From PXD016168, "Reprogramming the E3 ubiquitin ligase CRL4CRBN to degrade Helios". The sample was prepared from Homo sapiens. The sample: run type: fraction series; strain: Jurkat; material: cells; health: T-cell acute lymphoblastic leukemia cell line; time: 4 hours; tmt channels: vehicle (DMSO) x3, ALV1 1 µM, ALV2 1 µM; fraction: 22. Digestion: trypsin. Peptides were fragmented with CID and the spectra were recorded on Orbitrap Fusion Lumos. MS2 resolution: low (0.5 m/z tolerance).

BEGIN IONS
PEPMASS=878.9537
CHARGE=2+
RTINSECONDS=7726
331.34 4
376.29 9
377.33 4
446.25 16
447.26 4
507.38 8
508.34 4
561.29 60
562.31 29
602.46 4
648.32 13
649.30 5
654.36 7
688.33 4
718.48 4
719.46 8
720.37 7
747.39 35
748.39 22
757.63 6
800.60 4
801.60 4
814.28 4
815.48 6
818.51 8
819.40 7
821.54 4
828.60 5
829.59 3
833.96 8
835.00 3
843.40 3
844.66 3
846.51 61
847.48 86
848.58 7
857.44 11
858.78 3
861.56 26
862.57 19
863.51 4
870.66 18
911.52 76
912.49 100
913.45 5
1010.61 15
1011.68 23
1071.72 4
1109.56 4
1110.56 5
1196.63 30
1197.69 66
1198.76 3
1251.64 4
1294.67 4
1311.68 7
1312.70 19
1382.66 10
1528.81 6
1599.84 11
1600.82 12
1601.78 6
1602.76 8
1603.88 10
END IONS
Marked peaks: 376.29 (y1), 507.38 (y2), 654.36 (y3), 814.28 (y4), 911.52 (y5), 1010.61 (y6), 1109.56 (y7), 1196.63 (y8), 1311.68 (y9), 331.34 (b1), 446.25 (b2), 561.29 (b3), 648.32 (b4), 747.39 (b5), 846.51 (b6), 1294.67 (y9-NH3), 719.46 (a5), 818.51 (a6), 447.26 (b2 M+1), 562.31 (b3 M+1), 649.30 (b4 M+1), 748.39 (b5 M+1)
Assignment: [+229.1629]-TDDSVVPC[+57.0215]FMK[+229.1629], 99%
Mods: a TMT 6/10/11-plex tag on the N-terminus, carbamidomethylation on C8 and a TMT 6/10/11-plex tag on K11
Calculated mass: 1755.8941 Da
Mass error: -0.7 ppm
Explained intensity: 44%
Bonds covered: 10 of 10
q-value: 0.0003
Residues the ladder does not order: none